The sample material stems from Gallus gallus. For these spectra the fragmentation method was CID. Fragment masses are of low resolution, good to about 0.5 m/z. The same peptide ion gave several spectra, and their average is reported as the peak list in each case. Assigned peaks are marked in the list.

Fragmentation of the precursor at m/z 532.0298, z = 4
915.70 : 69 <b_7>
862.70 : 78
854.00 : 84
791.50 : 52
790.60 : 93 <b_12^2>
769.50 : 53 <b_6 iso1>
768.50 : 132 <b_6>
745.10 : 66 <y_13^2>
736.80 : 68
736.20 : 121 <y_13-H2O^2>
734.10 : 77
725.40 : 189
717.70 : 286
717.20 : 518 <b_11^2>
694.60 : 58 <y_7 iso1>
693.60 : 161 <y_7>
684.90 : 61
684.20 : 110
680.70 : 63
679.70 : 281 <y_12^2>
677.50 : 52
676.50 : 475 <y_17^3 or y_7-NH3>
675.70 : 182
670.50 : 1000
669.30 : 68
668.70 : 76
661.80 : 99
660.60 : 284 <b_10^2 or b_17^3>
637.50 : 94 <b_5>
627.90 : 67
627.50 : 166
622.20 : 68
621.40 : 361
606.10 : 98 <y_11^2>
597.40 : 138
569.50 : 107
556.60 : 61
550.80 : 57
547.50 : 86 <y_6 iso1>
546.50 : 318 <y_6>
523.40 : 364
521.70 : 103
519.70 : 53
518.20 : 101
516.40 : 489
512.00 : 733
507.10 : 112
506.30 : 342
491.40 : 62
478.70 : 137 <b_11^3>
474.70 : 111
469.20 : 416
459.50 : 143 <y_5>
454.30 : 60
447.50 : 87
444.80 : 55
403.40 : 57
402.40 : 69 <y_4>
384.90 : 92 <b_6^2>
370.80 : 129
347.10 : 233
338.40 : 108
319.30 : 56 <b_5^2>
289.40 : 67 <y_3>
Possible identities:
- VFRFSMFKEFLM(ox)SGLAAK | 0.99
Bond coverage: 8 of 17 | Protein match: Vitellogenin-1 (VTG1, P87498) | Protein positions: 630-647 | Residues whose order the peaks leave open: V1-S5, K8-L11, A16-K18